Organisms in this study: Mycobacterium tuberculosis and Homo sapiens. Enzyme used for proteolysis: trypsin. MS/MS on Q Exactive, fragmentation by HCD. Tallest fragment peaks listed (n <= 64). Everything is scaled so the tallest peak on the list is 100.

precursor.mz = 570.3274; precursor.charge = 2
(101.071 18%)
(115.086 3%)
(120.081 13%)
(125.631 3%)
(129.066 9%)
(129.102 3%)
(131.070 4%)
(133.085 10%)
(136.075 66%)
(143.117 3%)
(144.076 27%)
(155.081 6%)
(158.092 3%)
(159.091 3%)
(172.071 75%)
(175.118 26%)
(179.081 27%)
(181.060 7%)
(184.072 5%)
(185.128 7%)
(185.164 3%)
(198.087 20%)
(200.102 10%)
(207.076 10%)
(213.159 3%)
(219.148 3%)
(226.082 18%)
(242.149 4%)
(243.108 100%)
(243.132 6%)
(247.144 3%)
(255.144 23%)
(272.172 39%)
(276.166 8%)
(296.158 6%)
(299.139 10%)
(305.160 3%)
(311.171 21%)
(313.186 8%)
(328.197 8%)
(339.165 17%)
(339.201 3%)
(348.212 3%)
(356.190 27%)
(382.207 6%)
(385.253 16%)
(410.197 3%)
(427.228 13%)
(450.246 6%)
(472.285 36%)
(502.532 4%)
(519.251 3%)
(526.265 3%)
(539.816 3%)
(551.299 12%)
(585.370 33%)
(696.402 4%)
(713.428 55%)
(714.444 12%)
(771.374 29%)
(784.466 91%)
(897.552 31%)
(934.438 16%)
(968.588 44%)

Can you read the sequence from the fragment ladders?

Precursor m/z 570.3274, charge 2+, neutral mass 1138.640 Da.

The y ions, taken from the C-terminus, build up from water plus a proton (19.018):
y1 175.118: +156.100 = R
y2 272.172: +97.054 = P
y3 385.253: +113.081 = L/I
y4 472.285: +87.032 = S
y5 585.370: +113.085 = L/I
y6 713.428: +128.058 = Q
y7 784.466: +71.038 = A
y8 897.552: +113.086 = L/I
y9 968.588: +71.036 = A
Gap from the last y ion to MH+: 171.06 = a mass that would fit G + N

Take a proton (1.007) as the start and read the b series from the N-terminus:
b(n) 172.071: +171.064 = a mass that would fit G + N
b(n) 243.108: +71.037 = A
b(n) 356.190: +113.082 = L/I
b(n) 427.228: +71.038 = A

From these steps alone: [171.064]ALAQLSLPR. Leu and Ile weigh the same, so both are written L.

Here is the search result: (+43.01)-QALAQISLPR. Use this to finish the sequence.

171.064 Da is (+43.01)-Q, whose residues add up to 171.064.
The peptide's calculated mass is 1138.646 Da.

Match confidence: probable, 90%
Matched peaks: 101.071 is imm Q, 144.076 is a1, 158.092 is y1-NH3, 172.071 is b1, 175.118 is y1, 185.128 is int AL, 200.102 is int AQ, 226.082 is b2-NH3, 242.149 is int QI, 243.108 is b2, 255.144 is y2-NH3, 272.172 is y2, 313.186 is int LAQ, 328.197 is a3, 339.165 is b3-NH3, 348.212 is y6-H2O^2, 356.190 is b3, 385.253 is y3, 427.228 is b4, 472.285 is y4, 585.370 is y5, 696.402 is y6-NH3, 713.428 is y6, 784.466 is y7, 897.552 is y8, 968.588 is y9